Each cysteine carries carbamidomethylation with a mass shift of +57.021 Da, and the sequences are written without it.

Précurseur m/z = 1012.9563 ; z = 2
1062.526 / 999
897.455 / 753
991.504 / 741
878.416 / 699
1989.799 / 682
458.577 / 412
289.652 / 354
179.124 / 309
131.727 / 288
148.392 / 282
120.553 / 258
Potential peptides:
1) TEVDDANM[Oxidation]AAITCSLQNR [0.60]
Measured neutral mass: 2023.898 Da
Assignments:
878.416  y7
991.504  y8
1062.526  y9

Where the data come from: Organisms in this study: Spodoptera frugiperda and Trichoplusia ni. The sample: strain: High Five; material: cells; extract: tryptic peptides, high pH reversed-phase prefractionated; method: MaxQuant Andromeda peak list, HCD FTMS. Digestion protease: trypsin. Where isotope peaks gave a fragment's charge, it was converted to its singly charged m/z.